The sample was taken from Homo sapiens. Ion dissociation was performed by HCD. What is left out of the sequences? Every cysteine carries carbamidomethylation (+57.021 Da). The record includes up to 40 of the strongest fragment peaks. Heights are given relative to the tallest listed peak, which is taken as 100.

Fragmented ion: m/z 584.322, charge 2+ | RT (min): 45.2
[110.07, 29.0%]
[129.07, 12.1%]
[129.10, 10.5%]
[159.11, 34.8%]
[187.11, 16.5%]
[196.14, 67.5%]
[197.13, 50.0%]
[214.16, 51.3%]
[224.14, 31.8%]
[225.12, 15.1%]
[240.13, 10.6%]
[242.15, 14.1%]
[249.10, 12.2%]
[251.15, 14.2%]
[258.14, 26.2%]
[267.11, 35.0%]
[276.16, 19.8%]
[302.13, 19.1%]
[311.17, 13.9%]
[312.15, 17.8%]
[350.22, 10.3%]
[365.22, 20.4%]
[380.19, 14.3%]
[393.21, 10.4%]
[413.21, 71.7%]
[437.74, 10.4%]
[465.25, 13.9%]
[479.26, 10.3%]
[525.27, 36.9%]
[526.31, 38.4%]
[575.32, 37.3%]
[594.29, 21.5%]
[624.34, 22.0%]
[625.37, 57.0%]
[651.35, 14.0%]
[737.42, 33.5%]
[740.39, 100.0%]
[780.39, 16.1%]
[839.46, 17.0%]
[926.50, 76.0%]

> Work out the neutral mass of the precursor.
Taking the proton mass 1.00728 off the m/z and then multiplying by 2 gives 1166.629 Da.

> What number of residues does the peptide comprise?
It contains 10 residues.

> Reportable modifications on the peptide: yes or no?
Modifications to report: none.

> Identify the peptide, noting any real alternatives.
- QLSVDVLHEK [0.99]

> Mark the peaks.
110.07 = immonium H | 129.10 = y1-H2O | 159.11 = SV-CO internal | 187.11 = SV internal | 214.16 = a2 | 224.14 = b2-H2O | 225.12 = b2-NH3 | 242.15 = b2 | 249.10 = HE-H2O internal | 251.15 = LH internal | 258.14 = y2-H2O | 267.11 = HE internal | 276.16 = y2 | 302.13 = SVD internal | 311.17 = b3-H2O | 312.15 = b3-NH3 | 350.22 = VLH internal | 380.19 = LHE internal | 413.21 = y3 | 437.74 = b8-H2O++ | 465.25 = DVLH internal | 479.26 = VLHE internal | 525.27 = b5-H2O | 575.32 = precursor-H2O++ | 624.34 = b6-H2O | 625.37 = y5 | 737.42 = b7-H2O | 740.39 = y6 | 839.46 = y7 | 926.50 = y8